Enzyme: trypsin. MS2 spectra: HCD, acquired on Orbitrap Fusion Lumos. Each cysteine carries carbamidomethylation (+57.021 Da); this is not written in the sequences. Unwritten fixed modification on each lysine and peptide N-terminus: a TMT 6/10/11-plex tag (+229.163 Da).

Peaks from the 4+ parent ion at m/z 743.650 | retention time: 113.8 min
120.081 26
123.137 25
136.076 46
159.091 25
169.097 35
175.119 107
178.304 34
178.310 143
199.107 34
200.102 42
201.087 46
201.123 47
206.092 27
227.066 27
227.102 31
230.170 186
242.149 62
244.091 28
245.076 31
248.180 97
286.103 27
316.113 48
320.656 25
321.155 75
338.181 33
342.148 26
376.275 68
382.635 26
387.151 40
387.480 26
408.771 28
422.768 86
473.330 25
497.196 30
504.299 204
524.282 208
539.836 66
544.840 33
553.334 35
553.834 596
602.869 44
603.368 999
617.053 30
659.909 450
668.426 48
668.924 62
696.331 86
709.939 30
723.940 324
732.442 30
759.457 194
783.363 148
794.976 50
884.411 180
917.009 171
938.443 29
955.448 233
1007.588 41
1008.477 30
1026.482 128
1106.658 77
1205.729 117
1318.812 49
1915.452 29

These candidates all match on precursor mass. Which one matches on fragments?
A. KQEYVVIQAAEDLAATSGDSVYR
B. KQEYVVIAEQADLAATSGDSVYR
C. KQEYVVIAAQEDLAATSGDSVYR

A, sequence KQEYVVIQAAEDLAATSGDSVYR.

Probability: 99%
Ion assignments: 603.37 b6++; 553.83 b5++; 659.91 b7++; 723.94 b8++; 955.45 y9+; 524.28 y4+; 504.30 b4++; 759.46 b9++; 230.17 whole tag; 884.41 y8+; 917.01 b12++; 783.36 y7+; 1026.48 y10+; 1205.73 b6+; 175.12 y1+; 422.77 b3++; 696.33 y6+; 1106.66 b5+; 321.16 y2-NH3+; 242.15 int. IQ; 794.98 b10++; 1318.81 b7+; 316.11 int. AED; 136.08 Imm-Y; 201.09 int. AE; 200.10 int. QA; 1007.59 b4+; 387.15 int. AAED; 338.18 y2+; 245.08 int. ED; 1008.48 y10-H2O+; 227.07 int. ED-H2O